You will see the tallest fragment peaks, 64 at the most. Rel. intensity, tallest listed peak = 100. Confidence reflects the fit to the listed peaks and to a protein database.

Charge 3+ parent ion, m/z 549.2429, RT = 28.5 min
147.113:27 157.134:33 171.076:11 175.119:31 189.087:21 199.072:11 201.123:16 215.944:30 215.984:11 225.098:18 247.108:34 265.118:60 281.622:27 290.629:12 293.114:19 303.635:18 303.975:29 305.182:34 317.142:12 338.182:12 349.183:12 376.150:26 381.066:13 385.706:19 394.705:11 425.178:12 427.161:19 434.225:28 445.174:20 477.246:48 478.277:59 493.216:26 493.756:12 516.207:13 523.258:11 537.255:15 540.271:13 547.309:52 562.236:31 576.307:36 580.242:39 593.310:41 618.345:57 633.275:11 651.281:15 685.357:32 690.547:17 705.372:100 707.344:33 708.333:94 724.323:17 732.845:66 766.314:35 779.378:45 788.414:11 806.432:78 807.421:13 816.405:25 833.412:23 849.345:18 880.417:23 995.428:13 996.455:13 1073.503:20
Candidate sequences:
* HSGPNSADTAN[Deamidated]DGFVR	confident
Precursor error: -3.6 ppm
Explained intensity: 33%
Cleavages seen: 10 of 15
Observed mass: 1644.707 Da
Residues whose order the peaks leave open: H1-S2, G3-N5, G13-V15
Fragment annotation: y1 +R = 175.12; y4 +GFV = 478.28; y5 +D = 593.31; y6 +N[Deamidated] = 708.33; y7 +A = 779.38; y8 +T = 880.42; y9 +D = 995.43; b2 +HS = 225.10; b5 +GPN = 493.22; b5^2+ = 247.11; b6 +S = 580.24; b6^2+ = 290.63; b7 +A = 651.28; b8 +D = 766.31; b6-H2O = 562.24; b6-H2O^2+ = 281.62; b7-H2O = 633.28; b7-H2O^2+ = 317.14; b9-H2O = 849.35; b9-H2O^2+ = 425.18

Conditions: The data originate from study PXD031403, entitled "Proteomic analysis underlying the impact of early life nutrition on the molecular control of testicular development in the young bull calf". This one is from Bos taurus. Sample details: material: testes parenchyma. Proteins were subjected to digestion with trypsin. The instrument in this experiment was Q Exactive; ions were fragmented by HCD.